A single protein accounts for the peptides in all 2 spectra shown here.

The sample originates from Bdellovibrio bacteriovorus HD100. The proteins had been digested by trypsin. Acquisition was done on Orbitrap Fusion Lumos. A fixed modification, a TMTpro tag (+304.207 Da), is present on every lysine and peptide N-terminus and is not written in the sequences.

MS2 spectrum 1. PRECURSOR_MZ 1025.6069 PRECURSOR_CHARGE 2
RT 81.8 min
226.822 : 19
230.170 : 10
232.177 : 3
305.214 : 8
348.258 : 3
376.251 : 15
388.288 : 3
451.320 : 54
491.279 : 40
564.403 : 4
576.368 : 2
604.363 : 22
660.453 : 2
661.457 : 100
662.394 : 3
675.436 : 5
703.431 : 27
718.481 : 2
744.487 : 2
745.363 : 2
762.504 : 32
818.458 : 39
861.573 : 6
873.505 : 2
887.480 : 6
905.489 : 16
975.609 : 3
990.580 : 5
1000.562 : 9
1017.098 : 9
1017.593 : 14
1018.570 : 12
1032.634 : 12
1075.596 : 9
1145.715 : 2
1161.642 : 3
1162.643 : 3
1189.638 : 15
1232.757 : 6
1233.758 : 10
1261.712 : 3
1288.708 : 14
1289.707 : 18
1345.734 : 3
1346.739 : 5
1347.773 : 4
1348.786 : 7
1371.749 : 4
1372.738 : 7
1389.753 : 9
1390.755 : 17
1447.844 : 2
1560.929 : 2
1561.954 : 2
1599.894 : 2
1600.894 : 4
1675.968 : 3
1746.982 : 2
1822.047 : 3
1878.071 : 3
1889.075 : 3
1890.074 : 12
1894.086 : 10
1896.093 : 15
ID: ADLVDSLGNVTPIK
Probability correct: 0.99
Explained peaks:
226.822 : 19 "?"
230.170 : 10 "?"
232.177 : 3 "?"
305.214 : 8 "tag ion"
348.258 : 3 "a1"
376.251 : 15 "b1"
388.288 : 3 "?"
451.320 : 54 "y1"
491.279 : 40 "b2"
564.403 : 4 "y2"
576.368 : 2 "a3"
604.363 : 22 "b3"
660.453 : 2 "?"
661.457 : 100 "y3"
662.394 : 3 "?"
675.436 : 5 "a4"
703.431 : 27 "b4"
718.481 : 2 "?"
744.487 : 2 "y4-H2O"
745.363 : 2 "?"
762.504 : 32 "y4"
818.458 : 39 "b5"
861.573 : 6 "y5"
873.505 : 2 "?"
887.480 : 6 "b6-H2O"
905.489 : 16 "b6"
975.609 : 3 "y6"
990.580 : 5 "a7"
1000.562 : 9 "b7-H2O"
1017.098 : 9 "precursor-NH3²⁺"
1017.593 : 14 "precursor-NH3²⁺ 13C"
1018.570 : 12 "b7"
1032.634 : 12 "y7"
1075.596 : 9 "b8"
1145.715 : 2 "y8"
1161.642 : 3 "a9"
1162.643 : 3 "a9 13C"
1189.638 : 15 "b9"
1232.757 : 6 "y9"
1233.758 : 10 "?"
1261.712 : 3 "?"
1288.708 : 14 "b10"
1289.707 : 18 "b10 13C"
1345.734 : 3 "?"
1346.739 : 5 "?"
1347.773 : 4 "y10"
1348.786 : 7 "y10 13C"
1371.749 : 4 "b11-H2O"
1372.738 : 7 "b11-NH3"
1389.753 : 9 "b11"
1390.755 : 17 "?"
1447.844 : 2 "?"
1560.929 : 2 "?"
1561.954 : 2 "?"
1599.894 : 2 "b13"
1600.894 : 4 "b13 13C"
1675.968 : 3 "?"
1746.982 : 2 "?"
1822.047 : 3 "?"
1878.071 : 3 "?"
1889.075 : 3 "?"
1890.074 : 12 "?"
1894.086 : 10 "?"
1896.093 : 15 "?"

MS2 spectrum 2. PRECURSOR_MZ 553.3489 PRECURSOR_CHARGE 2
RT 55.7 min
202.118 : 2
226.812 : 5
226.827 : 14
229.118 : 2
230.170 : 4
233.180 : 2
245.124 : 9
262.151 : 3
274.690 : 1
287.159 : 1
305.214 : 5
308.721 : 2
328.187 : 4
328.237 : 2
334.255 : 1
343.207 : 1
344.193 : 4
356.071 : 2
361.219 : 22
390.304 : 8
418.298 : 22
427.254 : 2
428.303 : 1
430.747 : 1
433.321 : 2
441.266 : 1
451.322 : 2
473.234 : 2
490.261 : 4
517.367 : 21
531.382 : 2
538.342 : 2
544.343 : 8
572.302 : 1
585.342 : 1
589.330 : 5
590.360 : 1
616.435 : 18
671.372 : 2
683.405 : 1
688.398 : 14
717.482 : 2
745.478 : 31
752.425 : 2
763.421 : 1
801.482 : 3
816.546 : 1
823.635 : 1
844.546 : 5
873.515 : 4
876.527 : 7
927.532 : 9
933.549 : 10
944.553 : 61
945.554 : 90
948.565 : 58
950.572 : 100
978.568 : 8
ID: IVVEVSR
Probability correct: 0.99
Explained peaks:
202.118 : 2 "?"
226.812 : 5 "?"
226.827 : 14 "?"
229.118 : 2 "?"
230.170 : 4 "?"
233.180 : 2 "?"
245.124 : 9 "y2-NH3"
262.151 : 3 "y2"
274.690 : 1 "?"
287.159 : 1 "?"
305.214 : 5 "tag ion"
308.721 : 2 "?"
328.187 : 4 "int(VVE)"
328.237 : 2 "?"
334.255 : 1 "?"
343.207 : 1 "y3-H2O"
344.193 : 4 "y3-NH3"
356.071 : 2 "?"
361.219 : 22 "y3"
390.304 : 8 "a1"
418.298 : 22 "b1"
427.254 : 2 "int(VVEV)"
428.303 : 1 "?"
430.747 : 1 "?"
433.321 : 2 "?"
441.266 : 1 "?"
451.322 : 2 "?"
473.234 : 2 "y4-NH3"
490.261 : 4 "y4"
517.367 : 21 "b2"
531.382 : 2 "?"
538.342 : 2 "?"
544.343 : 8 "precursor-H2O²⁺"
572.302 : 1 "y5-NH3"
585.342 : 1 "?"
589.330 : 5 "y5"
590.360 : 1 "?"
616.435 : 18 "b3"
671.372 : 2 "y6-NH3"
683.405 : 1 "?"
688.398 : 14 "y6"
717.482 : 2 "a4"
745.478 : 31 "b4"
752.425 : 2 "?"
763.421 : 1 "?"
801.482 : 3 "?"
816.546 : 1 "a5"
823.635 : 1 "?"
844.546 : 5 "b5"
873.515 : 4 "?"
876.527 : 7 "?"
927.532 : 9 "?"
933.549 : 10 "?"
944.553 : 61 "?"
945.554 : 90 "?"
948.565 : 58 "?"
950.572 : 100 "?"
978.568 : 8 "?"

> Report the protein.
Uncharacterized protein (Bd2212, Q6ML11).

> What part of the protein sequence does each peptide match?
ADLVDSLGNVTPIK (197-210), IVVEVSR (660-666).

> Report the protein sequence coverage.
21 out of 995 residues (2%).